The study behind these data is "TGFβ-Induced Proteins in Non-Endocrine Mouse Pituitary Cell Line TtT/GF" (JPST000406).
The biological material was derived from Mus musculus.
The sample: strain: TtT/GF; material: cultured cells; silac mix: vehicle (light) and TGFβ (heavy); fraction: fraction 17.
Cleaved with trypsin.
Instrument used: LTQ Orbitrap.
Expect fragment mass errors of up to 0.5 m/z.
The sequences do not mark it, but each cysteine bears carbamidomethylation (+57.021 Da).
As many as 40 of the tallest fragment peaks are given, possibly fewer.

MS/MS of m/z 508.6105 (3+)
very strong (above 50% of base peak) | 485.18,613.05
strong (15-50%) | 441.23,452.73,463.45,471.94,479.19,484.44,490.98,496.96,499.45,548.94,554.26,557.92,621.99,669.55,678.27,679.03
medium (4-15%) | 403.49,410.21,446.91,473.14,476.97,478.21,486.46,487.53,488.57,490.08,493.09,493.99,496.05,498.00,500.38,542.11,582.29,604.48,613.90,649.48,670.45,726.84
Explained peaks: {"485.18": "y_12³⁺", "678.27": "y_11²⁺", "471.94": "y_7²⁺", "557.92": "y_9²⁺", "441.23": "y_3", "621.99": "y_10²⁺", "554.26": "y_4", "582.29": "b_6", "403.49": "y_6²⁺", "726.84": "y_12²⁺", "410.21": "b_4"}
Match: APLQGDHNHLFIR(+6.02)
P(correct): 99%
Theoretical neutral mass: 1522.8100 Da; Error: -0.2 ppm; Backbone bonds with an ion: 8 of 12; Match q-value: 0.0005; Source protein: RNA polymerase-associated protein LEO1 (Leo1, Q5XJE5); Species: Mus musculus; Observed mass: 1522.810 Da; Order not shown by the fragments: G5-D6, N8-H9, F11-R13